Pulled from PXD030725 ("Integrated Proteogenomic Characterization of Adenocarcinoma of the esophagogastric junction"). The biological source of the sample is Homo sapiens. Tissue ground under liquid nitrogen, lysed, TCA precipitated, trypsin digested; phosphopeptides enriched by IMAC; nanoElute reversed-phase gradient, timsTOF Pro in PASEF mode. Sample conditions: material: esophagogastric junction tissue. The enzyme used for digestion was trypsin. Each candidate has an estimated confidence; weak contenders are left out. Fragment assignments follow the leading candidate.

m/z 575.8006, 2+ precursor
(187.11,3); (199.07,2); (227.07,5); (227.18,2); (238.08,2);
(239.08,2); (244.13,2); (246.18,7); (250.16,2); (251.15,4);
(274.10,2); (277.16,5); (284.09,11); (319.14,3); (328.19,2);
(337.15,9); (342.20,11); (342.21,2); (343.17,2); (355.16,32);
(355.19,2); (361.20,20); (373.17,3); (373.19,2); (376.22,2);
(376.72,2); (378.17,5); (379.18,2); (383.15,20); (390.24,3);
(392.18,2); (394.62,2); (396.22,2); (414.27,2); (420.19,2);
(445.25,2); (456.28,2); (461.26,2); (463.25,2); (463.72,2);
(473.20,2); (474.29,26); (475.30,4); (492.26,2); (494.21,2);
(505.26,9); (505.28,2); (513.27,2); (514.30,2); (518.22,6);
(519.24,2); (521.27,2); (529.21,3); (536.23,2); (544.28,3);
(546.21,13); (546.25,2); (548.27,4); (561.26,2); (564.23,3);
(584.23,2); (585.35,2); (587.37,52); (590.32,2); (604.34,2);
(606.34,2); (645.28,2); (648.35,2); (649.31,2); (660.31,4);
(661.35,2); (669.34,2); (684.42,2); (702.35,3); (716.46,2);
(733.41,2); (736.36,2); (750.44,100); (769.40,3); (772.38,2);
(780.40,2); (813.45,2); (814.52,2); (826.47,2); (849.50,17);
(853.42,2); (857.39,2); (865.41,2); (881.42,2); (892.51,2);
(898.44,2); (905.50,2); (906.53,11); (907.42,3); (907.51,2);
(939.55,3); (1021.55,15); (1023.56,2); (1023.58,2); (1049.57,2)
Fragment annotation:
246.18 y(2)
274.10 a(3)
284.09 b(3)-H2O
328.19 internal-IDV
361.20 y(3)
376.22 internal-VYL
383.15 b(4)-H2O
445.25 y(8)-NH3^2
456.28 y(4)-H2O
474.29 y(4)
505.26 internal-YLID
536.23 a(5)
546.21 b(5)-H2O
564.23 b(5)
587.37 y(5)
733.41 y(6)-NH3
750.44 y(6)
772.38 b(7)-H2O
849.50 y(7)
906.53 y(8)
1021.55 y(9)
Rank 1: EN[+0.9840]GVYLIDVK, probability 0.99
Modified residues: deamidation on N2; Formula: C52H83N11O18; Theoretical neutral mass: 1149.5918 Da; Share of listed intensity explained: 59%; Bond coverage: 8 of 9; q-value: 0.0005; Source protein: Filamin-A (FLNA, P21333); Location: 2396-2405; Precursor neutral mass: 1149.587 Da